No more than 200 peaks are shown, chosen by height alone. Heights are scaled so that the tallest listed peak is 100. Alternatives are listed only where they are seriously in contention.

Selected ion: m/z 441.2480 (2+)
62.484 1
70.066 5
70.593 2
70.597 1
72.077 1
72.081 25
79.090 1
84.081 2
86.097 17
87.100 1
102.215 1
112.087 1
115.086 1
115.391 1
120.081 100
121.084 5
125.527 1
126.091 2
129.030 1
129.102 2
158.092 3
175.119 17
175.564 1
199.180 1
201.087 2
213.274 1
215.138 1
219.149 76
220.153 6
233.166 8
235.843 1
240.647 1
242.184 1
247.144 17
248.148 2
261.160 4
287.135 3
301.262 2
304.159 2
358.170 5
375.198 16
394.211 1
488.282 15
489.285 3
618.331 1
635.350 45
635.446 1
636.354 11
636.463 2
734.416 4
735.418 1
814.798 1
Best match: FVFLAER - secure, 99%
Modified residues: none | Formula: C43H64N10O10 | Theoretical neutral mass: 880.4807 Da | Backbone bonds with an ion: 6 of 6 | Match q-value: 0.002 | Precursor neutral mass: 880.481 Da
Annotation:
72.081,immonium V
86.097,immonium L/I
87.100,immonium L/I M+1
112.087,immonium R-NH3
120.081,immonium F
121.084,immonium F M+1
158.092,y1-NH3+
175.119,y1+
201.087,internal-AE
219.149,a2+
220.153,a2+ M+1
233.166,internal-FL-CO
247.144,b2+
248.148,b2+ M+1
261.160,internal-FL
287.135,y2-NH3+
304.159,y2+
358.170,y3-NH3+
375.198,y3+
394.211,b3+
488.282,y4+
489.285,y4+ M+1
635.350,y5+
636.354,y5+ M+1
734.416,y6+
735.418,y6+ M+1

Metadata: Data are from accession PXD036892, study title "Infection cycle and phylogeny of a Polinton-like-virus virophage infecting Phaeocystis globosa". The sample: method: Q Exactive HF. enzyme=trypsin. Fragmentation by HCD.